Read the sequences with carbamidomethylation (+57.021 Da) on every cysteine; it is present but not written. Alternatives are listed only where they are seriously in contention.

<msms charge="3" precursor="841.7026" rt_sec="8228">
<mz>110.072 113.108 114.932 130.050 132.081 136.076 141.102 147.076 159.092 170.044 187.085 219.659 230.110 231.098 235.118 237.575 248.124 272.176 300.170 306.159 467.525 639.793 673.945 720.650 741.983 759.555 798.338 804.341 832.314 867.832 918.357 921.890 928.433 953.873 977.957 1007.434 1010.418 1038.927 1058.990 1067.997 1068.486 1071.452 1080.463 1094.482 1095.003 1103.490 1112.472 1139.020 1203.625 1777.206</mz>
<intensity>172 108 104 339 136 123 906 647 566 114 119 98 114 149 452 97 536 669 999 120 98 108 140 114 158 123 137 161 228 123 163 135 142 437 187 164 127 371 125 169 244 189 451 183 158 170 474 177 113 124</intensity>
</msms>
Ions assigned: H immonium (110.072); W immonium (159.092); a2 (272.176); b2 (300.170); y13 2+ (832.314); y14 2+ (867.832); y15 2+ (918.357); y16 2+ (953.873); y17 2+ (1010.418); y18 2+ (1038.927); y19-CH4SO 2+ (1080.463); y19 2+ (1112.472)
Proposed peptide: IWFGIATAHDFESHDDM[Oxidation]TEER
ID confidence: 0.90
Modifications: oxidation on M17; Molecular formula: C110H155N29O38S; Intensity explained: 39%; Bond coverage: 7 of 20; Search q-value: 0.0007; Source protein: Photosystem I P700 chlorophyll a apoprotein A2 (psaB, Q8MFA2); Location: 21-41; Observed mass: 2522.086 Da; Order not shown by the fragments: I1-W2, H9-R21

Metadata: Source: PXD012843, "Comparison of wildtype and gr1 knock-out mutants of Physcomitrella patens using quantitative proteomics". The sample was prepared from Physcomitrium patens. Recorded for this sample: material: protonema; treatment: low light; mixed genotypes: wild type background (plastid roGFP2 sensor line) and gr1 knockout. enzyme=trypsin. Spectra from Q Exactive, fragmentation method HCD.